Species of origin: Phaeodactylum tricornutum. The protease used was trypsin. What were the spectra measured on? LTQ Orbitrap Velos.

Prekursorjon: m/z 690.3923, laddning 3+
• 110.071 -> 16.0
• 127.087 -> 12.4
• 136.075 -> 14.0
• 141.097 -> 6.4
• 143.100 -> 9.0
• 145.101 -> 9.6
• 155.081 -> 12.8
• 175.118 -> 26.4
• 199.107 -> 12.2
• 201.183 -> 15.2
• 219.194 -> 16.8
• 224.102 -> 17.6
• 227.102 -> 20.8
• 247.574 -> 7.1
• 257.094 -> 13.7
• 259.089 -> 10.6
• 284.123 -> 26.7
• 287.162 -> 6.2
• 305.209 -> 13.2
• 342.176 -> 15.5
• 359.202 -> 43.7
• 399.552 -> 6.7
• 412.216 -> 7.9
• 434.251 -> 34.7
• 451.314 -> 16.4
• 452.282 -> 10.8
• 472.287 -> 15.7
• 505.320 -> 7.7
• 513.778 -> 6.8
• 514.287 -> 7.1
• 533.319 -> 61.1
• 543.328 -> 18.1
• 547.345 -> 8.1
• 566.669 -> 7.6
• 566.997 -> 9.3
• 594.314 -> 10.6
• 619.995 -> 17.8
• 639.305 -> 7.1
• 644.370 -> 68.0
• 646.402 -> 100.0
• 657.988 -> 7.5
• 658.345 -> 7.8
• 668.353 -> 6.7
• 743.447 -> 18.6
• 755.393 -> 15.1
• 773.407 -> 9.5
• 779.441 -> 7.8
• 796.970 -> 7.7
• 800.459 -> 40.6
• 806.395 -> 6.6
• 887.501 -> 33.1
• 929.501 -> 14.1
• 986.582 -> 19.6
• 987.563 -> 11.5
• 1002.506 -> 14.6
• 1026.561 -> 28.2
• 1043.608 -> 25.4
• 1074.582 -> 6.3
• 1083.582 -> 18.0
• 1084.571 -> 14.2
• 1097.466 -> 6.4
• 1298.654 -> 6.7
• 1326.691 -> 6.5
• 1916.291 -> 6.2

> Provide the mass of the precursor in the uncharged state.
Applying (m/z − 1.00728) × 3 yields 2068.155 Da.

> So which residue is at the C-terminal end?
It is arginine (R).

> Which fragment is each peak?
127.087 int(GP-CO), 155.081 int(GP), 175.118 y1, 199.107 int(PE-CO), 227.102 int(PE), 284.123 int(GPE), 305.209 cleaved tag, 342.176 y3-NH3, 359.202 y3, 434.251 b1, 472.287 y4, 505.320 a2, 513.778 y10++, 533.319 b2, 543.328 y5, 644.370 y6, 646.402 b3, 743.447 b4, 800.459 y8, 887.501 b6, 929.501 y9, 986.582 b7, 1026.561 y10, 1043.608 b8, 1083.582 y11, 1326.691 y14

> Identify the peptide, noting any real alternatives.
[iTRAQ8plex]-Q[Deamidated]VLPSGVGPEGVTAIPSR [99%]

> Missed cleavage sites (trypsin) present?
The peptide contains none.